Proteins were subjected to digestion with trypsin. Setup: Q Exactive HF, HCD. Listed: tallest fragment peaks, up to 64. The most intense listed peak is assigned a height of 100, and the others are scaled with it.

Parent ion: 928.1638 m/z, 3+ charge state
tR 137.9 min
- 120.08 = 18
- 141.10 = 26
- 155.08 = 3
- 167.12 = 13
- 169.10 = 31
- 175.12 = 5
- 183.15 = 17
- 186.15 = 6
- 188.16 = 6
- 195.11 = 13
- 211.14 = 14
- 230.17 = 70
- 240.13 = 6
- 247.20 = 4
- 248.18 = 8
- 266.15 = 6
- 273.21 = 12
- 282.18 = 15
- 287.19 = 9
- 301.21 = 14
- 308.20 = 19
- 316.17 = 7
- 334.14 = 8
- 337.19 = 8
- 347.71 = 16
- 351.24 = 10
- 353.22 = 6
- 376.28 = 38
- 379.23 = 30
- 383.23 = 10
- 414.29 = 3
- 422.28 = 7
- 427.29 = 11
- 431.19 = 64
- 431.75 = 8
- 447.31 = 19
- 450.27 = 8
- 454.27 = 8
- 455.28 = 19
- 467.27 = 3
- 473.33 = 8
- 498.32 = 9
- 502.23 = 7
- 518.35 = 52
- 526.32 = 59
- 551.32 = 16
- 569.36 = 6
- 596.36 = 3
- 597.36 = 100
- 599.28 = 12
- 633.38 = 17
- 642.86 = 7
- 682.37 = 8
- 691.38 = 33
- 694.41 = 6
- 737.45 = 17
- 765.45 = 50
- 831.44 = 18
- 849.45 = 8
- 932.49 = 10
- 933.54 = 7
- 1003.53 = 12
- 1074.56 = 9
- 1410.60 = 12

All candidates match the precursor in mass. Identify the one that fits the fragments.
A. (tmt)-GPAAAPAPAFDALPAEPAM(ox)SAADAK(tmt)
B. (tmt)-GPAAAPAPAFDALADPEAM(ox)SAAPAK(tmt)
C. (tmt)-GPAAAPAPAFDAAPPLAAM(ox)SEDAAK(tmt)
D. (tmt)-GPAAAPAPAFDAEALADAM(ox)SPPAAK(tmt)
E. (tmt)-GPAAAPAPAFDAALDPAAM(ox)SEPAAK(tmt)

Best fit: C

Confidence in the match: 90%
Assigned peaks:
| m/z | ion |
|---|---|
| 597.36 | b5 |
| 230.17 | tag ion |
| 431.19 | internal PAFD |
| 526.32 | b4 |
| 518.35 | y3 |
| 765.45 | b7 |
| 376.28 | y1 |
| 379.23 | internal APPL |
| 447.31 | y2 |
| 308.20 | internal PPL |
| 455.28 | b3 |
| 831.44 | y6-H2O |
| 120.08 | imm F |
| 633.38 | y4 |
| 737.45 | a7 |
| 282.18 | internal PLA |
| 599.28 | internal PAPAFD |
| 1003.53 | y8-CH4SO |
| 427.29 | a3 |
| 932.49 | y7-CH4SO |
| 498.32 | a4 |
| 1074.56 | y9-CH4SO |
| 287.19 | b1 |
| 337.19 | internal APAP |
| 450.27 | internal PPLAA |
| 334.14 | internal AFD |
| 849.45 | y6 |
| 316.17 | internal PAF |
| 933.54 | b9 |
| 502.23 | internal PAFDA |
| 569.36 | a5 |
| 694.41 | b6 |
| 240.13 | internal PAA |
| 266.15 | internal PAP |
| 353.22 | internal PLAA |